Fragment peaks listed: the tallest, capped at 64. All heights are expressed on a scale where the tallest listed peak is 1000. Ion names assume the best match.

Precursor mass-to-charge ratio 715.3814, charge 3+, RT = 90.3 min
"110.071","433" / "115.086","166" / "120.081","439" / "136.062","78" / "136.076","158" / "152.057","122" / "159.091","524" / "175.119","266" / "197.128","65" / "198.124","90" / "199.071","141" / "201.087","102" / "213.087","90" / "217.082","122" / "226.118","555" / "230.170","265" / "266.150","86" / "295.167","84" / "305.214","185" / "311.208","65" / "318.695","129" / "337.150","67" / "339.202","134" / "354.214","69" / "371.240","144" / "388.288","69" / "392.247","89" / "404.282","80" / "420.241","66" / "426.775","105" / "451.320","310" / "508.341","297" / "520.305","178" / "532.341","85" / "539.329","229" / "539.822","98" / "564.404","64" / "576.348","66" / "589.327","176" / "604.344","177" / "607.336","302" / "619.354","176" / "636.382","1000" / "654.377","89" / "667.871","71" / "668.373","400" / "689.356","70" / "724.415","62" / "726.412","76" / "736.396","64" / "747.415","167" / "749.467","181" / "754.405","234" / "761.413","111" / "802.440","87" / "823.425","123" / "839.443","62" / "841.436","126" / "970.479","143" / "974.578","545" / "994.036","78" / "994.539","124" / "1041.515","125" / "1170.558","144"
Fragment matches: 175.12 is y1; 371.24 is y3; 539.33 is y5; 636.38 is y6; 318.70 is y6++; 749.47 is y7; 974.58 is y9; 392.25 is b1; 520.31 is b2; 607.34 is b3; 754.41 is b4; 841.44 is b5; 970.48 is b6; 1041.52 is b7; 1170.56 is b8; 354.21 is y3-NH3; 619.35 is y6-NH3; 589.33 is b3-H2O; 736.40 is b4-H2O; 823.43 is b5-H2O; 726.41 is a4; 197.13 is int PV; 198.12 is int PQ-CO; 199.07 is int SE-H2O; 201.09 is int EA; 217.08 is int SE; 226.12 is int PQ; 266.15 is int PPA; 339.20 is int PQL; 604.34 is int PQLPPA; 120.08 is F immonium; 305.21 is cleaved tag
Potential peptides: {"(+304.21)-SQSFSEAEPQLPPAPVR": 0.99}
Modified residues: a TMTpro tag on the N-terminus
Chemical formula: C89[13C]7H151N23[15N]2O30
Monoisotopic mass: 2143.1234 Da
Intensity explained: 59%
Backbone bonds with an ion: 13 of 16
Source protein: Tensin-1 (TNS1, Q9HBL0)
Position in protein: 744-760

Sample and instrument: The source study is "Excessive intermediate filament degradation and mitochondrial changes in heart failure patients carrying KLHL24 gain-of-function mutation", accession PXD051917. The sample is from Homo sapiens. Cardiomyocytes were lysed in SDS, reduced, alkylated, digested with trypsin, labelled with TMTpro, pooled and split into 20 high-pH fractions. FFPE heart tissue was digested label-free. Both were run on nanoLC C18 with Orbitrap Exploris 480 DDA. The enzyme used for digestion was trypsin. Instrument: Orbitrap Exploris 480; fragmentation: HCD.